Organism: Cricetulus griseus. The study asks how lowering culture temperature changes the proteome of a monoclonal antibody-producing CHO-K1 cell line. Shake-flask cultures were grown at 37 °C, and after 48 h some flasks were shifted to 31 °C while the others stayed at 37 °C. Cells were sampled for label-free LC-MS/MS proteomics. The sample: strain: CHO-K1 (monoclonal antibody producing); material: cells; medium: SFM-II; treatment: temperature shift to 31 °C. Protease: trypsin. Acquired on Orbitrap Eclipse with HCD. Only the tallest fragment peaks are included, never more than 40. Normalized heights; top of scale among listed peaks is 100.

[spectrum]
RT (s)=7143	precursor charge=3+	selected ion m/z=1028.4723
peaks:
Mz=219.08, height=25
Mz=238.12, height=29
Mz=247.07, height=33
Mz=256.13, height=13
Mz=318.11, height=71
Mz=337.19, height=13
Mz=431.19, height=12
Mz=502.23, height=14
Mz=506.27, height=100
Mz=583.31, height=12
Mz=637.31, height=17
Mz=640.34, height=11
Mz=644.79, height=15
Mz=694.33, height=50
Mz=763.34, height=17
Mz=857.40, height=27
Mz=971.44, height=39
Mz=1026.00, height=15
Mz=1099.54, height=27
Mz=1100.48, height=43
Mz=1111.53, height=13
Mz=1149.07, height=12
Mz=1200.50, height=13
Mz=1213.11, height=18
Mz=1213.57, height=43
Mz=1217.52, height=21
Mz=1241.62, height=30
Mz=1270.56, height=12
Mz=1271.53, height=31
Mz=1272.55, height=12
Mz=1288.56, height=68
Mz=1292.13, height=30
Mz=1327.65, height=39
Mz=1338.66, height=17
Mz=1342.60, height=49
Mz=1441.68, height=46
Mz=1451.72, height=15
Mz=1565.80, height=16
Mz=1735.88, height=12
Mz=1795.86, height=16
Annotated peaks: int. PAS-H2O (238.12); int. PAS (256.13); y4+ (506.27); int. PASVVE (583.31); y5+ (637.31); b11++ (644.79); y6+ (694.33); b14-H2O++ (763.34); y7+ (857.40); y8+ (971.44); y9+ (1100.48); b10-NH3+ (1200.50); y10+ (1213.57); b10+ (1217.52); b11-H2O+ (1270.56); b11-NH3+ (1271.53); b11+ (1288.56); y11+ (1342.60); y12+ (1441.68); y16+ (1795.86)
Best match: QDAIHYMTEQAPASVVELENYGMPFSR
Confidence in the match: 90%
Elemental formula: C135H203N35O44S2; Mass error: -6.9 ppm; Measured neutral mass: 3082.395 Da; Specificity: one end was not made by the enzyme